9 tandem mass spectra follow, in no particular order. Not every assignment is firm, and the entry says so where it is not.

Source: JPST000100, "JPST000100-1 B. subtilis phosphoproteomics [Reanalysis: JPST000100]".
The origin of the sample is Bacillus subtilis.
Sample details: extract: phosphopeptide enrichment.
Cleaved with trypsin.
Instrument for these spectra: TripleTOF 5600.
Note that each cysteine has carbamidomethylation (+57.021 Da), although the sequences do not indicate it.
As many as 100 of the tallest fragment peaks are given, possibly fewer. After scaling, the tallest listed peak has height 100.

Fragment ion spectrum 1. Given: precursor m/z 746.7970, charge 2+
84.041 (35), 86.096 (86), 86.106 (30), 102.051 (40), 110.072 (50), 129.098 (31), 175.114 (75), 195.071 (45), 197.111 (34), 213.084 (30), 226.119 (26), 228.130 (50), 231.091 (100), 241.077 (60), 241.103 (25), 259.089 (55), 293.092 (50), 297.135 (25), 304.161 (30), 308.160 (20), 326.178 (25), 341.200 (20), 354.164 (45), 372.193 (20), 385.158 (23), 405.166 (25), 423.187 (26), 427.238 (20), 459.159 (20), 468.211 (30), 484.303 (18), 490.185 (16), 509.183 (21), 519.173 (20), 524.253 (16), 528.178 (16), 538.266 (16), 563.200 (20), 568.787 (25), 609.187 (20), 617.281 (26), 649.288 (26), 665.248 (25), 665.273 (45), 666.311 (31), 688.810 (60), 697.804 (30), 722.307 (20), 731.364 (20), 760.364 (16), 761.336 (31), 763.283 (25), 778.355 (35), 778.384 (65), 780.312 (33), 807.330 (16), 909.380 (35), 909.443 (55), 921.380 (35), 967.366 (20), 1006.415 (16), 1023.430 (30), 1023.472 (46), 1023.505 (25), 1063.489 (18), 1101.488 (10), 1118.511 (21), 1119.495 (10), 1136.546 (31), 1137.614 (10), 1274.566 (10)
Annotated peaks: no ion series assigned
Best candidate: no peptide assigned

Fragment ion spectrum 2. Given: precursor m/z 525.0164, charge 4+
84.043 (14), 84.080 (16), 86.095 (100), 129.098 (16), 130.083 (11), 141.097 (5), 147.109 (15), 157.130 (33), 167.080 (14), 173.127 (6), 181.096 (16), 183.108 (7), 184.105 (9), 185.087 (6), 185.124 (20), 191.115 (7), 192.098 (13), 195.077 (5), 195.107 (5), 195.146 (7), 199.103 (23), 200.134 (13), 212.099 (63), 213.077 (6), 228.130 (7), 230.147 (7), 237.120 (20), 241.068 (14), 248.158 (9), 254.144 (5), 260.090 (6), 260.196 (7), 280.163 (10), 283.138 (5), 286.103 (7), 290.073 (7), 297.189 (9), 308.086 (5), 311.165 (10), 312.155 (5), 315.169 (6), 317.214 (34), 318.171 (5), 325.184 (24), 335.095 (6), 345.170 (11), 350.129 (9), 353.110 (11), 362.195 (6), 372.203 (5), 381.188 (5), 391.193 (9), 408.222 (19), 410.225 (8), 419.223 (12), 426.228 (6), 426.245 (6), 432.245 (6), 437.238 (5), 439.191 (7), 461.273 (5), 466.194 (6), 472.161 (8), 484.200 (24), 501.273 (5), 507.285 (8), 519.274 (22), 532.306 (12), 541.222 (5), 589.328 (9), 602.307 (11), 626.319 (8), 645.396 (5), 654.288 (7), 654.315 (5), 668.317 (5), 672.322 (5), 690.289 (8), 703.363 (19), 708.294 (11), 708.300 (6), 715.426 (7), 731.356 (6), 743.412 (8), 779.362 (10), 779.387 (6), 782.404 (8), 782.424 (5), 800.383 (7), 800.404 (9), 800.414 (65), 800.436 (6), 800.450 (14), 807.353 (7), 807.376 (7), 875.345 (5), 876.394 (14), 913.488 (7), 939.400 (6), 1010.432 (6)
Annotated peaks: no ion series assigned
Best candidate: unknown

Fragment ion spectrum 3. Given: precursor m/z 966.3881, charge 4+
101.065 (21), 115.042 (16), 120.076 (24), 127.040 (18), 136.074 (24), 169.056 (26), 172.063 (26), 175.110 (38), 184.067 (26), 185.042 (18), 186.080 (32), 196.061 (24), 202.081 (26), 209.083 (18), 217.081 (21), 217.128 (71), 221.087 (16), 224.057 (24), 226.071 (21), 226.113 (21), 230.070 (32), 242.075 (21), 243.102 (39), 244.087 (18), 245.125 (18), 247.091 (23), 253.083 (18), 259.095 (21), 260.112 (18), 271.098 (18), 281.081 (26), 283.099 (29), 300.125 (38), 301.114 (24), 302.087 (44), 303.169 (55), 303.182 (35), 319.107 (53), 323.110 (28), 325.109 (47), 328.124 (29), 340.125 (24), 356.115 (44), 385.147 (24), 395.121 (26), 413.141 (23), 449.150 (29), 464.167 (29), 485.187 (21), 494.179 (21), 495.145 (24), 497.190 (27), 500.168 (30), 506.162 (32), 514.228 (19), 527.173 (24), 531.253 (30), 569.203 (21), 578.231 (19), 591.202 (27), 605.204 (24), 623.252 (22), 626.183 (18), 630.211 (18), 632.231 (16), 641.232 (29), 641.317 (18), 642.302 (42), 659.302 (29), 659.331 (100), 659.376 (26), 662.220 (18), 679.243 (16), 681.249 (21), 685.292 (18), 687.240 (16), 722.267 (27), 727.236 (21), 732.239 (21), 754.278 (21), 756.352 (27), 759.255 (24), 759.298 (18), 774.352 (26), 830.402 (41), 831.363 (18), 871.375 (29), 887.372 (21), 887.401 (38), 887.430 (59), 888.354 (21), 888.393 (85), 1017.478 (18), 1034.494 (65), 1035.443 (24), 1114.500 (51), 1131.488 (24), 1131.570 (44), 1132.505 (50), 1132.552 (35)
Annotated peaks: no ion series assigned
Best candidate: no peptide assigned

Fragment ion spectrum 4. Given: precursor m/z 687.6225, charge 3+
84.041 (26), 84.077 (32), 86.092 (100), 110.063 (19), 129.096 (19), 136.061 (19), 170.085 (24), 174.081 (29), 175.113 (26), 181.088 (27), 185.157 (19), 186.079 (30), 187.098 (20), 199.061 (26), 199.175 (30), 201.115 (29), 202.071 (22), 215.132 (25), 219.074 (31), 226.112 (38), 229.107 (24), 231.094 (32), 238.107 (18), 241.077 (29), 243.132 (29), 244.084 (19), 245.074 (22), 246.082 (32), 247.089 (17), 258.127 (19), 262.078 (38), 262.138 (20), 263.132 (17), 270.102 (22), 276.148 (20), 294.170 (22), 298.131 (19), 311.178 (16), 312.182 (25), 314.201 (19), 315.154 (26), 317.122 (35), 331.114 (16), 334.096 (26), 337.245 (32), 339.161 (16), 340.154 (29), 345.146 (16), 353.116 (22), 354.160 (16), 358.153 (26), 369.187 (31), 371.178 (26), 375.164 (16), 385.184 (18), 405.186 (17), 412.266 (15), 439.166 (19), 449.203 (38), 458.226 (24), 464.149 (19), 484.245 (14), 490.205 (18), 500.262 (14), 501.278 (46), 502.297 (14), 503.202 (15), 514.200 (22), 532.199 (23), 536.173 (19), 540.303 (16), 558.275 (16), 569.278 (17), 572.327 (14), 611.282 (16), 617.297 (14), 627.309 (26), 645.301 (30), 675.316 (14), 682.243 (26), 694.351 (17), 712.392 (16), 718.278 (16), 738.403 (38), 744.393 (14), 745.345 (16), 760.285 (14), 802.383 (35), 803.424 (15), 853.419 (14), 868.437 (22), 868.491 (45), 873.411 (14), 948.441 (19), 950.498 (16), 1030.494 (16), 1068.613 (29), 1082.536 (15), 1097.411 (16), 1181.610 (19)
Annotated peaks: no ion series assigned
Best candidate: no reliable match

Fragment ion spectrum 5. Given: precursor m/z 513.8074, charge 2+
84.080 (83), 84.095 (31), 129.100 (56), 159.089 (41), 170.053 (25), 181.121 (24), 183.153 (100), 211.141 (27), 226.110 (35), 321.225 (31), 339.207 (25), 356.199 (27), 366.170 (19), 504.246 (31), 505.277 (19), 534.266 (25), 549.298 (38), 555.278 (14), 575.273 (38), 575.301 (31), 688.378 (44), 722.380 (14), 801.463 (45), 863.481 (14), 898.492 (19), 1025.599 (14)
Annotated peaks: y5 (575.301) | y6 (688.378) | y7 (801.463) | y1-H2O (129.100) | b3-H2O (321.225) | b7-NH3 2+ (339.207) | b8-NH3 (863.481) | K-NH3 immonium (84.080) | W immonium (159.089)
Best candidate: KPIIAGNWK
Reliability: highly likely, 85%
Close rivals: none
Bond coverage: 3 of 8; Protein: Triosephosphate isomerase (tpiA, P27876)

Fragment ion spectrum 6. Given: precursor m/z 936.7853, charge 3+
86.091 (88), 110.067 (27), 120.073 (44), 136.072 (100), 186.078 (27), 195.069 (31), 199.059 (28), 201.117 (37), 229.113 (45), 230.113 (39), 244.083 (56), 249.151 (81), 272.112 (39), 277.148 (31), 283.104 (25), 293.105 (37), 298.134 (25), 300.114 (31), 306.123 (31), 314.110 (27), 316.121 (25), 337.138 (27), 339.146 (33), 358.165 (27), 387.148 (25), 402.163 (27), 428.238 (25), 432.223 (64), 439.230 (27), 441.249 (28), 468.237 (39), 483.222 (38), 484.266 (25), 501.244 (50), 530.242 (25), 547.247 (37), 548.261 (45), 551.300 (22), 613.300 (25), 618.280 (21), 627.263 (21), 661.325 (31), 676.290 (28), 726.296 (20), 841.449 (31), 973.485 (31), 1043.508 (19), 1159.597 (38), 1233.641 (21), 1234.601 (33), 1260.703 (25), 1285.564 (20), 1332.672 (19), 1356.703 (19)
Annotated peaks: no ion series assigned
Best candidate: unidentified

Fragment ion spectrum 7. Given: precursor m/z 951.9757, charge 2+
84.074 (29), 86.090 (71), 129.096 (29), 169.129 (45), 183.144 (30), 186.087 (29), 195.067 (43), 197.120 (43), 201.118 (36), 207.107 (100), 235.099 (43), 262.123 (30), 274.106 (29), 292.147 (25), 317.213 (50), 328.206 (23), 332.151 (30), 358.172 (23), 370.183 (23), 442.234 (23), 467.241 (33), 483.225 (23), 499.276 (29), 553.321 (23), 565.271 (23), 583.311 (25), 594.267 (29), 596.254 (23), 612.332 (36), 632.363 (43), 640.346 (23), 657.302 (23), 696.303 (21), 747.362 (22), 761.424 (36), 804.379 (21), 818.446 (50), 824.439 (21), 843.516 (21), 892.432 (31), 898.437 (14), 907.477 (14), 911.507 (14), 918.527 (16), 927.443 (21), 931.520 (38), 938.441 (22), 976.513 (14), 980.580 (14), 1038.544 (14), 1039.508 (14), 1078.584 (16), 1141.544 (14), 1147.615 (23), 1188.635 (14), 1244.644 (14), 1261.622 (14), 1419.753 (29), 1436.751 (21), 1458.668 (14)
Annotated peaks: y3 (317.213) | y6 (632.363) | y9 (931.520) | y10 (1078.584) | y13 (1458.668) | y11-H3PO4 (1147.615) | y12-H3PO4 (1261.622) | b6-H2O (640.346)
Best candidate: AYLPVNS[+79.9663]FLGETVDGIK
Reliability: more likely than not, 65%
Close rivals: AY[+79.9663]LPVNSFLGETVDGIK - less likely, 10%
Localization is not certain.

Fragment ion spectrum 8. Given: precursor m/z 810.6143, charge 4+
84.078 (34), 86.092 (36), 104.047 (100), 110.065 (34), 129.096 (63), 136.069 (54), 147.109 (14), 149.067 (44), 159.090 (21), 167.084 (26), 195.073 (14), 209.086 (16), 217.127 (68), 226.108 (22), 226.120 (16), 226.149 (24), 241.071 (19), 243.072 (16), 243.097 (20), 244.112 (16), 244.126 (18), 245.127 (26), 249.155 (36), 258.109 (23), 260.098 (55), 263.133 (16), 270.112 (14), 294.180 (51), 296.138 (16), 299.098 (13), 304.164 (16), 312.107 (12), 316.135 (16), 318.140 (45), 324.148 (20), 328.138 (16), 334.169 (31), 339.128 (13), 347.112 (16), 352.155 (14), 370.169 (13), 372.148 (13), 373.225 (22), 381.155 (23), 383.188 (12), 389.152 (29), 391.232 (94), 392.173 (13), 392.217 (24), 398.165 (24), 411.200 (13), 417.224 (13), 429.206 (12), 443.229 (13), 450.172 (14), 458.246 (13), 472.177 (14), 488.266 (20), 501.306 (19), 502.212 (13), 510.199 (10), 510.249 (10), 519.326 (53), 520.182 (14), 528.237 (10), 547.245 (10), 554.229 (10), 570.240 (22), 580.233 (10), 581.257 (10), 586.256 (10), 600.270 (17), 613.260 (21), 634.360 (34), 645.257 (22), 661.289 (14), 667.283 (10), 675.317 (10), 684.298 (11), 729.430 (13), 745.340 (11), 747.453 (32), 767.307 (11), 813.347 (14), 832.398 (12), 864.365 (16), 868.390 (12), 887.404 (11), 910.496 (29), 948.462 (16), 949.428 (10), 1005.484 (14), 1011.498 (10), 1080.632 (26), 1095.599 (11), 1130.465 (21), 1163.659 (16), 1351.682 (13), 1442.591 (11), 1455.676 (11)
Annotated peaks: y2 (294.180) | y3 (391.232) | y4 (519.326) | y5 (634.360) | y7 (910.496) | b3 (389.152) | y6-H2O (729.430) | W immonium (159.090)
Best candidate: MQEAS[+79.9663]NGKDTM[+15.9949]TGHWEIM[+15.9949]GLYIDKPFK
Reliability: less likely, 35%
Close rivals: MQEASNGKDT[+79.9663]M[+15.9949]TGHWEIM[+15.9949]GLYIDKPFK - less likely, 25%; MQEASNGKDTM[+15.9949]T[+79.9663]GHWEIM[+15.9949]GLYIDKPFK - less likely, 20%; M[+15.9949]QEAS[+79.9663]NGKDTMTGHWEIM[+15.9949]GLYIDKPFK - less likely, 5%
Localization is not certain.
Protein: Phosphopentomutase (drm, P46353)

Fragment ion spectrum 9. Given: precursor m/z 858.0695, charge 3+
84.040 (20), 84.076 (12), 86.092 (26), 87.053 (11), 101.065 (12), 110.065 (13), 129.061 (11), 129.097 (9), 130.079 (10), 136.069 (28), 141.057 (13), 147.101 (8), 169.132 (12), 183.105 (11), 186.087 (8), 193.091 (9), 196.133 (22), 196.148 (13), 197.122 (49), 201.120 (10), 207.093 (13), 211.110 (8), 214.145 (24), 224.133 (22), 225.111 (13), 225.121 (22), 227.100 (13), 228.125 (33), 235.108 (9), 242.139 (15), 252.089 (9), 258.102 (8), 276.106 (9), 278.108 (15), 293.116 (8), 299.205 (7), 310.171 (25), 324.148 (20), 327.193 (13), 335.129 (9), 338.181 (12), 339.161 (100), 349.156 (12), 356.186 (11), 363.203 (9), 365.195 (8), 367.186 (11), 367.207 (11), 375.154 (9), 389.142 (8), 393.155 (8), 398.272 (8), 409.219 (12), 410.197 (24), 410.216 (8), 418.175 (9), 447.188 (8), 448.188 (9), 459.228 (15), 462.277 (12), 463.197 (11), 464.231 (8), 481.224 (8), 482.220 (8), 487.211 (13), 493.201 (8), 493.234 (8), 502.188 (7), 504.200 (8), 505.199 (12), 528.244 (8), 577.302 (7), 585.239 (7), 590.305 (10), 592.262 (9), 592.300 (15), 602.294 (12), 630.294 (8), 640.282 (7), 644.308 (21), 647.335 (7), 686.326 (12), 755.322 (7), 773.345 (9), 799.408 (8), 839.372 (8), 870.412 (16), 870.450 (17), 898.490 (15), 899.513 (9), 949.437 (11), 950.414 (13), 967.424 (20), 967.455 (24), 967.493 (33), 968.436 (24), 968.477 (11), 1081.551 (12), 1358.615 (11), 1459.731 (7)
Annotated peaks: y2 (310.171) | y5 (644.308) | y6 (773.345) | y7 (870.412) | y8 (967.455) | b3 (356.186) | b5 (590.305) | y6-H2O (755.322) | y8-H2O (949.437) | y8-NH3 (950.414) | y12-H3PO4 (1358.615) | b2-NH3 (225.121) | b3-H2O (338.181) | b3-NH3 (339.161) | b4-H2O (409.219) | b4-NH3 (410.197) | b6-NH3 (630.294) | b7-H2O (686.326) | b8-H2O (799.408) | b9-H2O (898.490)
Best candidate: QLNAYGGIVVTAS[+79.9663]HNPPEYNGYK
Reliability: more likely than not, 80%
Close rivals: QLNAYGGIVVT[+79.9663]ASHNPPEYNGYK - less likely, 10%
Localization is not certain.
Protein: Phosphoglucomutase (pgcA, P18159)